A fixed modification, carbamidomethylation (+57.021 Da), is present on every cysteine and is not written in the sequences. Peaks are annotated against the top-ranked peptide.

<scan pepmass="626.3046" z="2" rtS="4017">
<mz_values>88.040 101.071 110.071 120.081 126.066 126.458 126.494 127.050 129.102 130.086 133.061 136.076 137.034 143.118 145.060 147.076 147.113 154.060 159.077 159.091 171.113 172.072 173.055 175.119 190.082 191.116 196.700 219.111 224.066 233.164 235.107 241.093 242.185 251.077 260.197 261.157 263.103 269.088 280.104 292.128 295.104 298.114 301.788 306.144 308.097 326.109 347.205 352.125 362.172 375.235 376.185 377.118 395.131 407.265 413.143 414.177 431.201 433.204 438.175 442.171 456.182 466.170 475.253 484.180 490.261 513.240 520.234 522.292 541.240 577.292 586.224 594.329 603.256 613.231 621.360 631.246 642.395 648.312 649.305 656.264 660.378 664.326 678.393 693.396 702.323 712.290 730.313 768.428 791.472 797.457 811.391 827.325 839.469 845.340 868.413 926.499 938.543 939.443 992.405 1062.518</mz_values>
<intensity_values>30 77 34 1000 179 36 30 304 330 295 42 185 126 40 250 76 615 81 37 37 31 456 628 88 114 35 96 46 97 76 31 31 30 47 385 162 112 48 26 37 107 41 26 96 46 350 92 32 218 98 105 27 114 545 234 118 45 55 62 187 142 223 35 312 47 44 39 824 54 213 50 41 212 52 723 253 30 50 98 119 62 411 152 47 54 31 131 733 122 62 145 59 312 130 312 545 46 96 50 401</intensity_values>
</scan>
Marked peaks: y1 (147.113), y2 (260.197), y3 (407.265), y4 (522.292), y5 (621.360), y6 (768.428), y7 (839.469), y8 (926.499), b2 (173.055), b3 (326.109), b4 (413.143), b5 (484.180), b6 (631.246), b7 (730.313), b8 (845.340), b9 (992.405), y1-H2O (129.102), y1-NH3 (130.086), y2-H2O (242.185), y9-NH3 (1062.518), b3-H2O (308.097), b4-H2O (395.131), b5-H2O (466.170), b6-H2O (613.231), b8-H2O (827.325), a2 (145.060), a3 (298.114), a5 (456.182), a6 (603.256), a7 (702.323), int. SA (159.077), int. AF-CO (191.116), int. AF (219.111), int. FL-CO (233.164), int. DF-CO (235.107), int. H[Oxidation]S (241.093), int. FL (261.157), int. DF (263.103), int. DH[Oxidation] (269.088), int. SAF (306.144), int. FVD (362.172), int. DFL (376.185), int. VDFL (475.253), imm D (88.040), imm H (110.071), imm F (120.081)
Candidate sequences:
- GDH[Oxidation]SAFVDFLK (0.90)
Matched intensity: 68%; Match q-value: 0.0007; Taxon: Sordaria macrospora; Observed mass: 1250.595 Da

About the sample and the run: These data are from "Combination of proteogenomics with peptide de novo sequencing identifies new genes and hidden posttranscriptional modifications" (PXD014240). The specimen is from Sordaria macrospora. Conditions of this sample: strain: R19027 (wild type); genotype: wild type; genome: PRJNA391581; material: mycelium; time: 7 days; medium: BMM liquid medium; method: trypsin digestion, pH 8. Digestion: trypsin.